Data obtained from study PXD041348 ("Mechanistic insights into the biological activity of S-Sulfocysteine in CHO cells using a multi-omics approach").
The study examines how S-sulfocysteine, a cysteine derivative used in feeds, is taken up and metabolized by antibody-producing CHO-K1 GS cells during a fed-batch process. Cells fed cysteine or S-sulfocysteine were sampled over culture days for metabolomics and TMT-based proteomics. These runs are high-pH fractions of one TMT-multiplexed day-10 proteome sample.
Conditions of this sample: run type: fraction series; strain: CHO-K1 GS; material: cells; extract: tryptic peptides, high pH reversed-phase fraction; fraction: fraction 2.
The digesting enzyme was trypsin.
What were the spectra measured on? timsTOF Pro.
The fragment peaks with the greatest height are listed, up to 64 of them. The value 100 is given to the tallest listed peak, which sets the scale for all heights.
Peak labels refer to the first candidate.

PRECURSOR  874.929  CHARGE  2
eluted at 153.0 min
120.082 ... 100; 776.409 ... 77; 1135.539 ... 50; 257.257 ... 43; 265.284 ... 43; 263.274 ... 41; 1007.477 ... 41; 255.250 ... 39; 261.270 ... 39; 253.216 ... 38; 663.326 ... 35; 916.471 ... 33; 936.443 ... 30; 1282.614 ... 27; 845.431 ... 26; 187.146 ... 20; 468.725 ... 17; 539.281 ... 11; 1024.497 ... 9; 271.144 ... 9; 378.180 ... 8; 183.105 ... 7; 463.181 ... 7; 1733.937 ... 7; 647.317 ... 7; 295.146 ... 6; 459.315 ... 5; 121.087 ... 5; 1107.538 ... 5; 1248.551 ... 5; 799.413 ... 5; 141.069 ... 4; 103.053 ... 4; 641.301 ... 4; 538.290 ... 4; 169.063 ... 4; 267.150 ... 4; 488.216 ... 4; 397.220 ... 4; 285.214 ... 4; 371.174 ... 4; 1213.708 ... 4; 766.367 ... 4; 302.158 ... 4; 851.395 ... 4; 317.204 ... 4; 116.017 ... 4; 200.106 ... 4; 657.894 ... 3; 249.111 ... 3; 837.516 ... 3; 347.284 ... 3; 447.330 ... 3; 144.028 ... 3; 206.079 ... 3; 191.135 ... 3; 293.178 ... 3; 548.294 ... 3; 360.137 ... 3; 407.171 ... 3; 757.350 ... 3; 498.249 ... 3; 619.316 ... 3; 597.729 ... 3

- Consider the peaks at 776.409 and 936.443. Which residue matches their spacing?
  The gap is 160.034, which matches cysteine (C) with carbamidomethylation, residue mass 160.031.

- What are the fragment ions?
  {"120.082": "immonium F", "776.409": "b4", "1135.539": "b7", "1007.477": "b6", "663.326": "b3", "936.443": "b5", "1282.614": "b8", "121.087": "immonium F 13C", "1107.538": "a7", "548.294": "b2"}

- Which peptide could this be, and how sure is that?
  {"[+304.2071]-QDDLC[+57.0215]AQFFTLS": "very strong, 99%"}

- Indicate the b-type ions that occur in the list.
  b2, b3, b4, b5, b6, b7 and b8.